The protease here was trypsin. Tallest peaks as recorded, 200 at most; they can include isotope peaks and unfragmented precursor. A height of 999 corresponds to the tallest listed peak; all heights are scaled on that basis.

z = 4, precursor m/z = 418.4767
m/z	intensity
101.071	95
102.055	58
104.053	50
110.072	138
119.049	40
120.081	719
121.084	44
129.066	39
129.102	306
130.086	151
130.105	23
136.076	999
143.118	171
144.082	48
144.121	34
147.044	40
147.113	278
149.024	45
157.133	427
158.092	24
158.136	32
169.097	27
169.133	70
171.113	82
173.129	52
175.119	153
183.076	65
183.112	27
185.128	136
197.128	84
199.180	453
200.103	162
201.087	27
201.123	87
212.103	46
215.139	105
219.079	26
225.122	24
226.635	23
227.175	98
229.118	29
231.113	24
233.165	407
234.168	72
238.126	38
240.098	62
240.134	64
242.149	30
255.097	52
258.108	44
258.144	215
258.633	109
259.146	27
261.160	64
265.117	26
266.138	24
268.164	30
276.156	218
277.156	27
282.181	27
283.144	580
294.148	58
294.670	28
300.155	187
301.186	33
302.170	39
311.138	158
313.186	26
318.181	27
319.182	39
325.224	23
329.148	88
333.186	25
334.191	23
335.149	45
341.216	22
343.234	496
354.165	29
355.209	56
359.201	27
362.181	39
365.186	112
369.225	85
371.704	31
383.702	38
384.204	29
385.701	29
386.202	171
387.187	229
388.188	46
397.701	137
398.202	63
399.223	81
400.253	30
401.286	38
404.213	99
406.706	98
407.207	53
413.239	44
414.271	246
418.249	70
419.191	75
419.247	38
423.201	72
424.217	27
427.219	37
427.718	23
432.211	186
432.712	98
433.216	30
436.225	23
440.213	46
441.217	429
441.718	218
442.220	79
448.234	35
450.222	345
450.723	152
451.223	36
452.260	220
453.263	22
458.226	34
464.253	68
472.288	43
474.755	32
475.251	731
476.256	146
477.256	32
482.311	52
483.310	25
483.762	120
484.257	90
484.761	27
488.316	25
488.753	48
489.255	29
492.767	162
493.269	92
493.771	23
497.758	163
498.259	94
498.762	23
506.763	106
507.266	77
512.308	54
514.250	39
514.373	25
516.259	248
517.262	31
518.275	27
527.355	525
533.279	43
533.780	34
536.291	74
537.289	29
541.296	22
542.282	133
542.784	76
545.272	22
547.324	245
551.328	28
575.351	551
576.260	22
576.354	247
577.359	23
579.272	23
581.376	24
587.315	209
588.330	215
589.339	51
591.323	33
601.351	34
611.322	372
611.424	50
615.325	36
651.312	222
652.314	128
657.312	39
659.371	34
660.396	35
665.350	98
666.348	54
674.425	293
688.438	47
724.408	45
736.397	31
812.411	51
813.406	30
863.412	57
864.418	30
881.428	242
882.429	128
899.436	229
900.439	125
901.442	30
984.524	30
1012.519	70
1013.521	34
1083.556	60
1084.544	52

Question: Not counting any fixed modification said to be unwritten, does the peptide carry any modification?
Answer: Negative.

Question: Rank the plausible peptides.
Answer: {"ELHRFESIAIAQEK": "very high"}

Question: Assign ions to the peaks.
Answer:
  147.113 y1
  276.156 y2
  404.213 y3
  475.251 y4
  238.126 y4^2
  588.330 y5
  294.670 y5^2
  659.371 y6
  536.291 b4
  812.411 b6
  406.706 b6^2
  899.436 b7
  450.222 b7^2
  1012.519 b8
  506.763 b8^2
  1083.556 b9
  542.282 b9^2
  129.102 y1-H2O
  130.086 y1-NH3
  258.144 y2-H2O
  386.202 y3-H2O
  387.187 y3-NH3
  458.226 y4-NH3
  225.122 b2-H2O
  362.181 b3-H2O
  665.350 b5-H2O
  397.701 b6-H2O^2
  881.428 b7-H2O
  441.217 b7-H2O^2
  497.758 b8-H2O^2
  533.279 b9-H2O^2
  102.055 a1
  215.139 a2
  984.524 a8
  313.186 internal IAQ
  433.216 internal RFE
  101.071 Imm-Q
  110.072 Imm-H
  120.081 Imm-F
  121.084 Imm-F isotope
  130.105 y1-H2O isotope
  259.146 y2-H2O isotope
  277.156 y2 isotope
  388.188 y3-NH3 isotope
  398.202 b6-H2O^2 isotope
  407.207 b6^2 isotope
  441.718 b7-H2O^2 isotope
  442.220 b7-H2O^2 2nd isotope
  450.723 b7^2 isotope
  451.223 b7^2 2nd isotope
  476.256 y4 isotope
  477.256 y4 2nd isotope
  498.259 b8-H2O^2 isotope
  498.762 b8-H2O^2 2nd isotope
  507.266 b8^2 isotope
  533.780 b9-H2O^2 isotope
  542.784 b9^2 isotope
  589.339 y5 isotope
  666.348 b5-H2O isotope
  882.429 b7-H2O isotope
  900.439 b7 isotope
  901.442 b7 2nd isotope
  1013.521 b8 isotope

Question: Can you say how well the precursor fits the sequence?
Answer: The m/z should be 418.4770 in theory, so the error is -0.6 ppm.

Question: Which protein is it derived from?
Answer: Transmembrane protein 65 (Tmem65, Q4VAE3), residues 84 to 97.

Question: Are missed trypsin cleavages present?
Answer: 1, after R4.

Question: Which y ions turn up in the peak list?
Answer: y1, y2, y3, y4, y5 and y6.